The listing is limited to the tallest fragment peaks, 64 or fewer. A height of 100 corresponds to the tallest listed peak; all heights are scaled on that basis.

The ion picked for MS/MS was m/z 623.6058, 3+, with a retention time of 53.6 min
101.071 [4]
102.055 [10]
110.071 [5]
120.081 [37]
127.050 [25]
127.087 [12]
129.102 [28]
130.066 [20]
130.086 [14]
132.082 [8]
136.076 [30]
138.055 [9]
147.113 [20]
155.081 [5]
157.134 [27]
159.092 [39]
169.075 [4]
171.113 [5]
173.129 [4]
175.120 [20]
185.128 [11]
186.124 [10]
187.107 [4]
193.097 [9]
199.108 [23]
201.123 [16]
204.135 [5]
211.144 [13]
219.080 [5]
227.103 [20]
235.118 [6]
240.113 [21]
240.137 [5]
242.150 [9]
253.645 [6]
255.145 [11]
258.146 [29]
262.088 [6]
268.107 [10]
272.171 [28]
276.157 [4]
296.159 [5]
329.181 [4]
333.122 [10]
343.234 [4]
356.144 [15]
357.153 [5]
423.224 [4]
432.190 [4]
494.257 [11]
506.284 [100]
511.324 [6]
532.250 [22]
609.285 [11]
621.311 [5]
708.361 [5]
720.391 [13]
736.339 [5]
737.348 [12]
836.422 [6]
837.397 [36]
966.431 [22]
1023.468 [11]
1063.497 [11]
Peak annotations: 175.120 is y1, 272.171 is y2, 506.284 is y4, 253.645 is y4 2+, 621.311 is y5, 736.339 is y6, 1023.468 is y8, 357.153 is b3, 255.145 is y2-NH3, 268.107 is b2-H2O, 333.122 is internal AM(+15.99)N, 432.190 is internal AM(+15.99)NV, 102.055 is E immonium, 110.071 is H immonium, 159.092 is W immonium
What it could be:
1. (+42.01)-GWAM(+15.99)NVEWTDDPHPR [fairly high]
Elemental formula: C82H113N23O26S; Precursor error: +0.4 ppm; Species: Phaeodactylum tricornutum; Observed mass: 1867.796 Da; Order taken from the database: G1-A3, M4-E7, W8-T9, P12-H13

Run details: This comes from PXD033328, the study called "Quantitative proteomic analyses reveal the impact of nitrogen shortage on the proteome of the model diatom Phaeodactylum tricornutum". The sample was sourced from Phaeodactylum tricornutum. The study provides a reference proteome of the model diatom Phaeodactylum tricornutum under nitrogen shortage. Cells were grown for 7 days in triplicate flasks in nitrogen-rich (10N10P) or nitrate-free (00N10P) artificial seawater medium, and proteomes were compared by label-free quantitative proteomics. Experimental condition: strain: Pt1 CCMP2561; material: cells; time: 7 days. Digest: trypsin. Fragment spectra were generated by HCD and measured on Q Exactive HF.